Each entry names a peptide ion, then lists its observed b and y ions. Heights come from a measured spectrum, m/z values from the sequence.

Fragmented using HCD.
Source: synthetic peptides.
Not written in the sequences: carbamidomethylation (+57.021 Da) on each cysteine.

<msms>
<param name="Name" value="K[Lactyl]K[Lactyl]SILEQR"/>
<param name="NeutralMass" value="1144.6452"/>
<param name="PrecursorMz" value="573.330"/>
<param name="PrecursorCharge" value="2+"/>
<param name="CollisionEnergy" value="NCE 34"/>
<moz>175.119 303.178 401.239 432.220 488.271 545.304 658.388 745.420 945.536</moz>
<abundance>100 14 15 8 10 12 8 85 25</abundance>
<ion>"y1" "y2" "b2" "y3" "b3" "y4" "y5" "y6" "y7"</ion>
</msms>

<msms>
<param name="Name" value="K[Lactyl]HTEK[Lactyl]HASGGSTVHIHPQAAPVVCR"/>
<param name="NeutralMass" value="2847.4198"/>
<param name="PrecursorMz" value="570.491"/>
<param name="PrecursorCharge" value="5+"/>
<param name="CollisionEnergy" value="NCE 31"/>
<moz>168.078 175.119 217.613 315.673 338.182 422.202 439.230 453.227 462.247 488.746 495.270 533.286 560.773 567.795 568.273 572.288 617.975 632.799 650.326 701.376 716.691 732.857 740.370 768.389 801.387 864.952 905.448 926.458 1041.026</moz>
<abundance>3 100 1 5 75 14 39 39 11 7 2 2 9 75 17 16 7 13 15 5 55 13 28 3 13 9 3 24 2</abundance>
<ion>"y2²⁺" "y1" "y3²⁺" "y5²⁺" "b2" "b11³⁺" "b3" "b6²⁺" "y12³⁺" "b7²⁺" "y13³⁺" "y4" "b9²⁺" "y10²⁺" "b4" "b15³⁺" "b16³⁺" "b11²⁺" "b17³⁺" "y6" "b19³⁺" "b13²⁺" "b20³⁺" "b5" "b14²⁺" "y16²⁺" "b6" "b16²⁺" "y20²⁺"</ion>
</msms>

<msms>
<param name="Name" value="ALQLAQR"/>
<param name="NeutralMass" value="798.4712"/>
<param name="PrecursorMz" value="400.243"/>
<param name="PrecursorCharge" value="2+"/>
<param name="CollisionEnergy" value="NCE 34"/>
<moz>175.119 185.128 303.178 313.187 374.215 487.299 615.357</moz>
<abundance>100 21 13 5 21 52 29</abundance>
<ion>"y1" "b2" "y2" "b3" "y3" "y4" "y5"</ion>
</msms>

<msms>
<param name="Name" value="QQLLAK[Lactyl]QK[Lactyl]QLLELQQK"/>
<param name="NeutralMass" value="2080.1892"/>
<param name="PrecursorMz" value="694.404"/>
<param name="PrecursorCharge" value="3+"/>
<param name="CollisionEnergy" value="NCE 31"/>
<moz>138.089 147.113 257.124 275.171 323.182 370.208 377.727 403.230 483.293 516.314 541.814 554.330 645.357 662.385 754.446 758.441 764.441 856.501 871.525 882.504 999.583 1082.620 1199.699 1210.679</moz>
<abundance>4 64 32 17 6 44 5 24 8 49 2 16 68 3 24 58 2 3 100 5 16 4 25 1</abundance>
<ion>"y2²⁺" "y1" "b2" "y2" "y5²⁺" "b3" "b6²⁺" "y3" "b4" "y4" "b8²⁺" "b5" "y5" "b10²⁺" "b6" "y6" "y11²⁺" "y13²⁺" "y7" "b7" "y8" "b8" "y9" "b9"</ion>
</msms>

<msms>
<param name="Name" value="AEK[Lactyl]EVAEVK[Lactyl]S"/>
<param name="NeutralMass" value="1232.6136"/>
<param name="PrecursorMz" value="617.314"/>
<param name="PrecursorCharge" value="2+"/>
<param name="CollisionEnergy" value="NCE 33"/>
<moz>201.087 306.166 401.203 405.234 530.246 629.314 700.351 829.394 928.462</moz>
<abundance>38 100 54 15 46 50 30 52 10</abundance>
<ion>"b2" "y2" "b3" "y3" "b4" "b5" "b6" "b7" "b8"</ion>
</msms>

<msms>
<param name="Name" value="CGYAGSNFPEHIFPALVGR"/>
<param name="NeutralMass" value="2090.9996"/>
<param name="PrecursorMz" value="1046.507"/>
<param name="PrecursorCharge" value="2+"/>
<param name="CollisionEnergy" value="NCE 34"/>
<moz>175.119 218.059 232.140 331.209 381.123 444.293 452.160 505.301 509.181 515.330 596.213 612.383 618.348 691.883 710.256 748.904 759.451 792.420 820.931 856.449 857.325 872.535 937.981 966.492 1009.594 1083.420 1138.637 1220.479 1235.690 1333.563 1382.758 1480.631 1496.801 1583.833 1640.854 1648.721 1711.891 1860.874</moz>
<abundance>10 23 14 11 41 8 6 5 2 5 2 71 8 3 4 1 59 2 3 6 6 25 1 1 26 1 9 13 100 7 19 4 9 5 11 2 5 1</abundance>
<ion>"y1" "b2" "y2" "y3" "b3" "y4" "b4" "y9²⁺" "b5" "y5" "b6" "y6" "y11²⁺" "y12²⁺" "b7" "y13²⁺" "y7" "y14²⁺" "y15²⁺" "y16²⁺" "b8" "y8" "y17²⁺" "y18²⁺" "y9" "b10" "y10" "b11" "y11" "b12" "y12" "b13" "y13" "y14" "y15" "b15" "y16" "b17"</ion>
</msms>

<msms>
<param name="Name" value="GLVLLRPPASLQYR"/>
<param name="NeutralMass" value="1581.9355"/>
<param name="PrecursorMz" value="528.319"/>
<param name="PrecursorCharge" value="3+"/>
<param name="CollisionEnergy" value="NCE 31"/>
<moz>171.113 175.119 270.181 338.182 417.727 466.253 544.304 579.325 600.846 652.450 657.388 666.357 706.922 737.394 834.447 931.500 1004.625</moz>
<abundance>44 10 21 2 1 12 11 2 52 3 100 4 61 3 1 14 1</abundance>
<ion>"b2" "y1" "b3" "y2" "y7²⁺" "y8²⁺" "y9²⁺" "y4" "y10²⁺" "b6" "y11²⁺" "y5" "y12²⁺" "y6" "y7" "y8" "b10"</ion>
</msms>